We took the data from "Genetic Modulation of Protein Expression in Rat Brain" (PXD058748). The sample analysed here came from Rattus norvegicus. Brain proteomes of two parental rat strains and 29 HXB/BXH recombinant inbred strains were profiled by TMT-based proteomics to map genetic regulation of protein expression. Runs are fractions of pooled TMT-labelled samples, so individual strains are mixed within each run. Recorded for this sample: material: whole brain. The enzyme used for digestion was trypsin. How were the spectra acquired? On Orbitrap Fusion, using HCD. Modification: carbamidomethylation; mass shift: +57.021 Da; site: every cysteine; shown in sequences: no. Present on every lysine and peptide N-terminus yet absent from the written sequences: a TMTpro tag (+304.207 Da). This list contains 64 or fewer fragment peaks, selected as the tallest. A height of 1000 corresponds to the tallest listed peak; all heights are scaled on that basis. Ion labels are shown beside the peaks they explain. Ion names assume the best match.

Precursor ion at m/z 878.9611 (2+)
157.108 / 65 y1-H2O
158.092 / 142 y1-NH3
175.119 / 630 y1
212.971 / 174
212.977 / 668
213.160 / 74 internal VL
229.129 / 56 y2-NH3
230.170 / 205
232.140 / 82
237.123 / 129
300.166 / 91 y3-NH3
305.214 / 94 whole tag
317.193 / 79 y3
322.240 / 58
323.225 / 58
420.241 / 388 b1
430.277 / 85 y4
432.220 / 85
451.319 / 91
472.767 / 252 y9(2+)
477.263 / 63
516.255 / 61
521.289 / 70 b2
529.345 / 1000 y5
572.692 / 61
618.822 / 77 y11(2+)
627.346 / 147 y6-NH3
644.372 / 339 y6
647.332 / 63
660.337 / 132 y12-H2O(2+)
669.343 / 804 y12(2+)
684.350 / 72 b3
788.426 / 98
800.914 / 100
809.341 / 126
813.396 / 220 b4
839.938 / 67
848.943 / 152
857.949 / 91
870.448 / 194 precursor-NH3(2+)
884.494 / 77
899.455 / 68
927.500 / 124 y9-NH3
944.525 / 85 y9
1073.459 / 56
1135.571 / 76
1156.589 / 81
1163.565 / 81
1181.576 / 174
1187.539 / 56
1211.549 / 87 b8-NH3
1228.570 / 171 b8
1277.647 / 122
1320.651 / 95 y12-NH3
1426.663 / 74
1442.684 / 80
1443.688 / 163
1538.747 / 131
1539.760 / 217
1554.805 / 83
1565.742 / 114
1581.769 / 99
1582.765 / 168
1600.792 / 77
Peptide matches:
#1 DTYEGSRDVLAAR | 0.99
Modifications: only the fixed ones; Chemical formula: C68[13C]7H122N20[15N]2O26; Calculated mass: 1755.9076 Da; Precursor mass error: +0.0 ppm; Bonds covered: 9 of 12; Source protein: Reticulon-4 (Rtn4, Q9JK11); Residues whose order the peaks leave open: G5-R7